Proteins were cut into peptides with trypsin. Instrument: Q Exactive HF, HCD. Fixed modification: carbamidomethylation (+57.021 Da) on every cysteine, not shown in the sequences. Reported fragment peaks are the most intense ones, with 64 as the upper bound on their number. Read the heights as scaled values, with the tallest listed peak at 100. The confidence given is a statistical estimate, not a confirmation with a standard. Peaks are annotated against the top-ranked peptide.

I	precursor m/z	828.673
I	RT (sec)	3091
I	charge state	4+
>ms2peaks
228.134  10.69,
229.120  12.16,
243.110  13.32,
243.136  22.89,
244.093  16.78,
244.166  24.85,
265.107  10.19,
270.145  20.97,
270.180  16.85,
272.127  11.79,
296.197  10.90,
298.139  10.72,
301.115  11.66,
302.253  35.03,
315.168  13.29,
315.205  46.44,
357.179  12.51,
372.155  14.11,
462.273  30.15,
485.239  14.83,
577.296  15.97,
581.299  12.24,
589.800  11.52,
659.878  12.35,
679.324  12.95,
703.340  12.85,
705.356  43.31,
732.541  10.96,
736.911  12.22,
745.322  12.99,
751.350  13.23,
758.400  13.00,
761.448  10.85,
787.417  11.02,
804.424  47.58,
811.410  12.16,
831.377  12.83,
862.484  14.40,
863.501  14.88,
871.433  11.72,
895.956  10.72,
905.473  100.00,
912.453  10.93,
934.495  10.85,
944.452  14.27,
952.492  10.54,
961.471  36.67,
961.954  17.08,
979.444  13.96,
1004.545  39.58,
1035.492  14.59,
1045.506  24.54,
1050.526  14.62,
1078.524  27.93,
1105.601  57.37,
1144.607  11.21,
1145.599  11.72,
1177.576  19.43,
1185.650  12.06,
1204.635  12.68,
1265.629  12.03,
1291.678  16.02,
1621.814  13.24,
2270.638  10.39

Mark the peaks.
228.134: internal VQ; 229.120: internal EV; 243.110: internal NQ; 243.136: b2; 244.093: internal EN; 272.127: internal GDV; 301.115: internal QGD; 315.205: y3; 357.179: b3; 372.155: internal ENQ; 462.273: y4; 485.239: b4; 577.296: y5; 705.356: y6; 745.322: b6; 804.424: y7; 811.410: b14++; 905.473: y8; 1004.545: y9; 1045.506: b19-H2O++; 1105.601: y10; 1204.635: y11; 1291.678: y12; 1621.814: b14

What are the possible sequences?
LENQEMVVLEAHEVQGDVSVTVTVQDFPAK
Estimated probability: 0.99

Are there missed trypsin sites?
No missed cleavages.

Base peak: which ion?
Identity of m/z 905.473: y8 - the last 8 residues (TVQDFPAK), charge 1+.